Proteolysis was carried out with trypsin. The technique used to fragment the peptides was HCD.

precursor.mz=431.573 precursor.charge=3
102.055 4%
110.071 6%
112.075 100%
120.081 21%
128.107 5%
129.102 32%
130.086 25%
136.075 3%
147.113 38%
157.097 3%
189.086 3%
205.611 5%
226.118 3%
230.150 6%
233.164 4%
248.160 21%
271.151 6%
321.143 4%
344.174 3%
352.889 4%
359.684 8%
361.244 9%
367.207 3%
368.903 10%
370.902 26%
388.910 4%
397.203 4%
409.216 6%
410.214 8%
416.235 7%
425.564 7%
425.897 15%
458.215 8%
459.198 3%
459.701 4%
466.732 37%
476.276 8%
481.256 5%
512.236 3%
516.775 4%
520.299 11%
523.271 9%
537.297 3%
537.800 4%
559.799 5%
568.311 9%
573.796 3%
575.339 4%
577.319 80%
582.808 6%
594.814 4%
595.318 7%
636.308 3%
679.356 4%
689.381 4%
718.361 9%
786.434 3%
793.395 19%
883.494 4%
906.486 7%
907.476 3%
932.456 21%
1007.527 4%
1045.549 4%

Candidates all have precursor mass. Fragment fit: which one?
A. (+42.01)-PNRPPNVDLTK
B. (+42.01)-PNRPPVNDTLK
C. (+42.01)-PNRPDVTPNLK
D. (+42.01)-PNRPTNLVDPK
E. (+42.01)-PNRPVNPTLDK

(+42.01)-PNRPPNVDLTK, candidate A. Matching b and y ions: 20 for A, 14 for B, 8 for C, 8 for D and 10 for E.

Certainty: confident, 99%
Labelled peaks:
m/z 112.075: a1
m/z 129.102: y1-18
m/z 130.086: y1-17
m/z 147.113: y1
m/z 205.611: b3^2
m/z 226.118: a2
m/z 230.150: y2-18
m/z 248.160: y2
m/z 271.151: internal-NR
m/z 359.684: b6^2
m/z 361.244: y3
m/z 409.216: b7^2
m/z 410.214: b3
m/z 425.564: precursor-18^3
m/z 425.897: precursor-17^3
m/z 458.215: b8-17^2
m/z 466.732: b8^2
m/z 476.276: y4
m/z 520.299: y9^2
m/z 523.271: b9^2
m/z 568.311: y10-18^2
m/z 573.796: b10^2
m/z 575.339: y5
m/z 577.319: y10^2
m/z 689.381: y6
m/z 718.361: b6
m/z 786.434: y7
m/z 883.494: y8
m/z 932.456: b8
m/z 1045.549: b9